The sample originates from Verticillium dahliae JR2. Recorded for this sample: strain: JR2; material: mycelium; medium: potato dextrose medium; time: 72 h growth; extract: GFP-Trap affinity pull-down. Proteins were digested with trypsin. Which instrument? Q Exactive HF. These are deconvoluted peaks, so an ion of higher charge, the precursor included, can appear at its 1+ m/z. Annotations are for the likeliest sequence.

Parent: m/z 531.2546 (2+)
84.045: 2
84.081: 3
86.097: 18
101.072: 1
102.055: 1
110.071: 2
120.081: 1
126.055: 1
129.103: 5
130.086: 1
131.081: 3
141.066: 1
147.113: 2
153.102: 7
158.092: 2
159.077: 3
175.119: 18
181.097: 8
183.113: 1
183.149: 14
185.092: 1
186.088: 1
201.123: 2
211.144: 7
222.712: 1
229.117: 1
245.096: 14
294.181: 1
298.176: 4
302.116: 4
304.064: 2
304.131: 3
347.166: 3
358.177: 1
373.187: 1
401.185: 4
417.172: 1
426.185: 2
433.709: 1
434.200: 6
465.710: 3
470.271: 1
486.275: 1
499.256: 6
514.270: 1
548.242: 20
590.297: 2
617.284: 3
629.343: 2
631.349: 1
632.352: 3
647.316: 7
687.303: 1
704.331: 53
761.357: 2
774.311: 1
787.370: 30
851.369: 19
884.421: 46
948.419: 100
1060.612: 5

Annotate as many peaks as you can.
175.119 -> y1, 347.166 -> y3, 434.200 -> y4, 548.242 -> y5, 647.316 -> y6, 704.331 -> y7, 851.369 -> y8, 426.185 -> y8^2, 948.419 -> y9, 211.144 -> b2, 358.177 -> b3, 514.270 -> b5, 158.092 -> y1-NH3, 417.172 -> y4-NH3, 687.303 -> y7-NH3, 787.370 -> y8-CH4SO, 884.421 -> y9-CH4SO, 465.710 -> y9-H2O^2, 294.181 -> b3-CH4SO, 183.149 -> a2, 486.275 -> a5, 499.256 -> p-CH4SO^2, 245.096 -> int. PM[Oxidation], 302.116 -> int. PM[Oxidation]G, 304.131 -> int. M[Oxidation]GV, 401.185 -> int. PM[Oxidation]GV, 86.097 -> Imm-L/I

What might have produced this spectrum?
LPM[Oxidation]GVNSGDR
Conf.: almost certain, 99%